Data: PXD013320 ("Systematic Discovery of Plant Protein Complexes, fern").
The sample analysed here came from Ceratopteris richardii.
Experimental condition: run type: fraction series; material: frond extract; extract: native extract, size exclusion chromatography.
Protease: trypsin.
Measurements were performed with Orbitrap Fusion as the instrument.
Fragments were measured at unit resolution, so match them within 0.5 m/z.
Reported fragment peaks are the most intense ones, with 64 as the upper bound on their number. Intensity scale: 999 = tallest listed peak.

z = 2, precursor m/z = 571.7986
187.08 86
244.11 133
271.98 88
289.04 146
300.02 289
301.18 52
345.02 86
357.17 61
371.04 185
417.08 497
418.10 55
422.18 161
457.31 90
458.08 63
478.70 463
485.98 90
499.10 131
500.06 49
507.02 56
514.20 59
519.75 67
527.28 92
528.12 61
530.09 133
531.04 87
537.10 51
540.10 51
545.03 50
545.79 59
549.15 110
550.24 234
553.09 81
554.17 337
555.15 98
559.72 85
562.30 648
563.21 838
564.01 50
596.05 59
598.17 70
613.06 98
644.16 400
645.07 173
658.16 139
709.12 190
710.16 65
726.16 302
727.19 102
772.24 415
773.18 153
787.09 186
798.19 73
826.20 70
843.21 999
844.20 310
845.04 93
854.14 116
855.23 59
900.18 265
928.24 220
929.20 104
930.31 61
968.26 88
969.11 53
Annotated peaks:
| m/z | ion |
|---|---|
| 271.98 | a3 or y2-NH3 |
| 289.04 | y2 |
| 300.02 | b3 |
| 371.04 | b4 |
| 417.08 | y3 |
| 418.10 | y3 isotope |
| 422.18 | y7++ |
| 478.70 | y8++ |
| 499.10 | b5 |
| 500.06 | b5 isotope |
| 514.20 | y9++ |
| 530.09 | y4 |
| 562.30 | p-H2O++ |
| 596.05 | b6-NH3 |
| 613.06 | b6 |
| 644.16 | y5 |
| 645.07 | y5 isotope |
| 709.12 | b7-NH3 |
| 710.16 | b7-NH3 isotope |
| 726.16 | b7 |
| 727.19 | b7 isotope |
| 772.24 | y6 |
| 773.18 | y6 isotope |
| 843.21 | y7 |
| 844.20 | y7 isotope |
| 854.14 | b8 |
| 855.23 | b8 isotope |
| 968.26 | b9 |
| 969.11 | b9 isotope |
Best candidate: DAIAQNIQNR
Estimated probability: 0.99
Mods: none
Calculated monoisotopic mass: 1141.5840 Da
Explained intensity: 60%
Bond coverage: 9 of 9
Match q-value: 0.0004
Precursor neutral mass: 1141.583 Da